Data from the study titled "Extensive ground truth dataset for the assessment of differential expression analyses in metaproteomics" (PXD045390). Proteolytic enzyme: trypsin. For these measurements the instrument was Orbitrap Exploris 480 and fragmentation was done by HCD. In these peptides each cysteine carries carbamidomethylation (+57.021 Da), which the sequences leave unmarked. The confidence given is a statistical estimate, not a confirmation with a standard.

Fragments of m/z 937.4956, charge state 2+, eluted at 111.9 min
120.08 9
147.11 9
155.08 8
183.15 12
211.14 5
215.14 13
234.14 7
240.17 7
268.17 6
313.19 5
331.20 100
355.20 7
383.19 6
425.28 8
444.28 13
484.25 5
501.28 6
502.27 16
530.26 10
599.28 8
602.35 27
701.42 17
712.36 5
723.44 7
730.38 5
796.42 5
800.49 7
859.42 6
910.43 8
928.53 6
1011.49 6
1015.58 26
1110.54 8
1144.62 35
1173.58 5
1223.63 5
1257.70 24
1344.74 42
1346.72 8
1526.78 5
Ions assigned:
- 147.11: y1
- 234.14: y2
- 331.20: y3
- 444.28: y4
- 602.35: y6
- 701.42: y7
- 800.49: y8
- 1015.58: y10
- 1144.62: y11
- 1257.70: y12
- 1344.74: y13
- 530.26: b5
- 730.38: b7
- 859.42: b8
- 1173.58: b11
- 313.19: y3-H2O
- 599.28: b6-H2O
- 712.36: b7-H2O
- 1526.78: b15-NH3
- 155.08: internal GP
- 183.15: internal PI-CO
- 211.14: internal PI
- 215.14: internal TI
- 268.17: internal GPI
- 383.19: internal DGPI
- 120.08: imm(F)
Sequence: FDGPISLESQVVGTIPSK
ID confidence: 99%
Other candidates: none
Chemical formula: C84H136N20O28
Theoretical neutral mass: 1872.9833 Da
Mass error: -3.5 ppm
Bond coverage: 11 of 17
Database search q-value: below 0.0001
Measured neutral mass: 1872.977 Da
Order not shown by the fragments: F1-I5, S9-Q10, G13-T14